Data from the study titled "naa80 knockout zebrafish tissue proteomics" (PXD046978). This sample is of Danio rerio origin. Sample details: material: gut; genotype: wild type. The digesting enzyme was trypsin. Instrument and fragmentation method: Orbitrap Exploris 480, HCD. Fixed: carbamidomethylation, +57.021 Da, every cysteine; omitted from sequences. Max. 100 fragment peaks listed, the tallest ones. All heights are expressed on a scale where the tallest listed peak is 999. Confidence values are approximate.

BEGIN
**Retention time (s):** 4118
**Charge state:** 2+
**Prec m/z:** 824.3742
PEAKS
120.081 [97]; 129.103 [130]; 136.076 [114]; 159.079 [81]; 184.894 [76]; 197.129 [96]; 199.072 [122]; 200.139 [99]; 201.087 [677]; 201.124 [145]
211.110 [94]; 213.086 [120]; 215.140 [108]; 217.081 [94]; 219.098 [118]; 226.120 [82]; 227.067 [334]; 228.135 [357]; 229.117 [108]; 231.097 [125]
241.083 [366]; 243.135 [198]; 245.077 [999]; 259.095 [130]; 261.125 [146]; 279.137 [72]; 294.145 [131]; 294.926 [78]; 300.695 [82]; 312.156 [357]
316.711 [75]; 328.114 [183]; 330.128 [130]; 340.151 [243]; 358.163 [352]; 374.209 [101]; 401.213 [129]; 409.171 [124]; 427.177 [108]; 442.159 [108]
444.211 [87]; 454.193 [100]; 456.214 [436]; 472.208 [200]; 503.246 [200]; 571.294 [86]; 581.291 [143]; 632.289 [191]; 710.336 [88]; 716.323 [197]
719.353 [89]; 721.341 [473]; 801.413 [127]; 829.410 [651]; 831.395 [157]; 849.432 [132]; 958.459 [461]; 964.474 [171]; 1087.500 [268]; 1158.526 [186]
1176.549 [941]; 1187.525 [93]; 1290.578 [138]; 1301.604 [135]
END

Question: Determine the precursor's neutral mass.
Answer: 1646.734 Da, which is the difference m/z − 1.00728 multiplied by 2.

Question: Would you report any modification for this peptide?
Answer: The answer is no.

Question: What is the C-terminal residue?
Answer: Alanine, i.e. A.

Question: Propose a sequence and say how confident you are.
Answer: EDINPDDKPYIEEA
Estimated confidence: confident
Competing matches: none close

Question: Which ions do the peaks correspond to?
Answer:
m/z 245.077: b2+
m/z 1176.549: y10+
m/z 201.087: y2-H2O+
m/z 721.341: y6+
m/z 241.083: internal EE-H2O
m/z 228.135: internal IN
m/z 358.163: b3+
m/z 227.067: b2-H2O+
m/z 340.151: b3-H2O+
m/z 472.208: b4+
m/z 243.135: internal IE
m/z 716.323: internal PDDKPY
m/z 1158.526: y10-H2O+
m/z 328.114: internal PDD
m/z 964.474: y8+
m/z 261.125: internal PY
m/z 201.124: internal DI-CO
m/z 1290.578: y11+
m/z 849.432: y7+
m/z 259.095: internal EE
m/z 330.128: y3-H2O+
m/z 231.097: internal EE-CO
m/z 213.086: internal PD
m/z 219.098: y2+
m/z 136.076: imm. Y
m/z 442.159: internal NPDD
m/z 215.140: internal IE-CO
m/z 229.117: internal DI
m/z 374.209: internal PYI
m/z 454.193: b4-H2O+
m/z 200.139: internal IN-CO
m/z 217.081: a2+
m/z 1187.525: b10+
m/z 444.211: a4+

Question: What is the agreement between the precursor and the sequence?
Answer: We calculate m/z 824.3729, so the error is +1.6 ppm.